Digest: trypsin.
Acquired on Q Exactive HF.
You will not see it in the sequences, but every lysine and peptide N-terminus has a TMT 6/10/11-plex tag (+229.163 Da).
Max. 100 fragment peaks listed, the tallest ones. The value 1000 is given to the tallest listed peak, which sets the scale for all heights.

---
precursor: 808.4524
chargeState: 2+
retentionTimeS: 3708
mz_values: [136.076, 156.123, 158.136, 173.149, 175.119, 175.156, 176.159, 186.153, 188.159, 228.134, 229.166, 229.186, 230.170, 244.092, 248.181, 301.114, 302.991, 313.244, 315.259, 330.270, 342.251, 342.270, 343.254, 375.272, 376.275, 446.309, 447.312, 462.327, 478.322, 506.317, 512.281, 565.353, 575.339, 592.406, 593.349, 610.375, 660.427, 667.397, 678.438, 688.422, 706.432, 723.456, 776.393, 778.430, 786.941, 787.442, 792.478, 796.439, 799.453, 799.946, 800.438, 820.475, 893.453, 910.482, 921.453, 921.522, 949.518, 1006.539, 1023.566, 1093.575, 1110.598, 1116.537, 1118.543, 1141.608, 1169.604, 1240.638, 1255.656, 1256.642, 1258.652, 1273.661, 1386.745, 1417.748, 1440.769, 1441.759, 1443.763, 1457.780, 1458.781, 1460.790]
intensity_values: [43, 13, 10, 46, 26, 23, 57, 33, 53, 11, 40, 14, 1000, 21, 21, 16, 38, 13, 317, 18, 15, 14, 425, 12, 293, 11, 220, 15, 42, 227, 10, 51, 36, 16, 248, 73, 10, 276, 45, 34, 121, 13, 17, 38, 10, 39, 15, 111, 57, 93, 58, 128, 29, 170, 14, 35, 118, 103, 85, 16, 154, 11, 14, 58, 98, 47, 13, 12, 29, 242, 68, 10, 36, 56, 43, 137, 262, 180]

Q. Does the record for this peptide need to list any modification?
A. None.

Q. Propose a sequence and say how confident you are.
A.
1) IYSLNEGYAK: 0.99

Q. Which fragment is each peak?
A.
mz,ion
230.17,whole tag
343.25,b1
315.26,a1
376.28,y1
667.40,y4
593.35,b3
1273.66,y9
506.32,b2
447.31,y2
910.48,y6
1110.60,y8
820.48,b5
706.43,b4
949.52,b6
796.44,y5
1006.54,b7
1169.60,b8
799.95,prec-NH3++
1023.57,y7
610.38,y3
1141.61,a8
799.45,prec-H2O++
565.35,a3
1240.64,b9
678.44,a4
136.08,imm(Y)
478.32,a2
778.43,y5-H2O
575.34,b3-H2O
921.52,a6
688.42,b4-H2O
893.45,y6-NH3
244.09,NE internal
1093.58,y8-NH3
301.11,NEG internal
792.48,a5
1255.66,y9-H2O
1256.64,y9-NH3
228.13,LN internal
512.28,y7++

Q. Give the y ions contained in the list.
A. y1, y2, y3, y4, y5, y6, y7, y8 and y9.

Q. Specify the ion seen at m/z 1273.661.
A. The ion observed at m/z 1273.661 is y9. It represents the last 9 residues (YSLNEGYAK), charge 1+.

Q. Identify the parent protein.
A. Fructose-1,6-bisphosphatase 1 (FBP1, A0A3Q2H071), residues 254 to 263 (not unique: other genes encoding it, 1).

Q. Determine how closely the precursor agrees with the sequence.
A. theoretical_mz=808.4584; error=-7.5 ppm.